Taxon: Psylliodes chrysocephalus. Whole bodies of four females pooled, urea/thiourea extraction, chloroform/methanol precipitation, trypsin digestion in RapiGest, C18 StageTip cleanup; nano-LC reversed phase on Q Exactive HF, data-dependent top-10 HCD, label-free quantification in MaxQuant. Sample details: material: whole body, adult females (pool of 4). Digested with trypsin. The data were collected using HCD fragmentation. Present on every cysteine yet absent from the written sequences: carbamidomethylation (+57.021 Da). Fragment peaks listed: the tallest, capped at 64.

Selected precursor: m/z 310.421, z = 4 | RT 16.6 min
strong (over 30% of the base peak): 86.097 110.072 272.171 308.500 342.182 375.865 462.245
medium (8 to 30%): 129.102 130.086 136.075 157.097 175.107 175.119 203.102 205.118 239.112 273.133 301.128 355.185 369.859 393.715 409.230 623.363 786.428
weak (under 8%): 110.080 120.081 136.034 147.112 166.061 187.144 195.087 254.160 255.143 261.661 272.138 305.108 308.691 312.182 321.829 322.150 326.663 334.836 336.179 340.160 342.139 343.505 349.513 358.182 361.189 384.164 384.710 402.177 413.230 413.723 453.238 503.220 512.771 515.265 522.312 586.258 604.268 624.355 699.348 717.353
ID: ITTHYTIHPR (prob. 99%)
Chemical formula: C56H87N17O15; Calculated monoisotopic mass: 1237.6568 Da; Source protein: Electron transfer flavoprotein-ubiquinone oxidoreductase (PSYICH_LOCUS3853, A0A9P0CIP4); Protein's organism: Psylliodes chrysocephalus; Precursor neutral mass: 1237.655 Da
Peak assignments: 175.12 -> y1; 272.17 -> y2; 409.23 -> y3; 205.12 -> y3(2+); 522.31 -> y4; 261.66 -> y4(2+); 623.36 -> y5; 312.18 -> y5(2+); 786.43 -> y6; 393.72 -> y6(2+); 462.25 -> y7(2+); 308.50 -> y7(3+); 512.77 -> y8(2+); 342.18 -> y8(3+); 375.87 -> y9(3+); 717.35 -> b6; 254.16 -> y2-18; 255.14 -> y2-17; 384.71 -> y6-18(2+); 699.35 -> b6-18; 187.14 -> a2; 175.11 -> int TT-28; 203.10 -> int TT; 239.11 -> int TH; 273.13 -> int HY-28; 301.13 -> int HY; 322.15 -> int TTH-18; 340.16 -> int TTH; 384.16 -> int THY-18; 402.18 -> int THY; 515.27 -> int HYTI; 86.10 -> immonium L/I; 110.07 -> immonium H; 136.08 -> immonium Y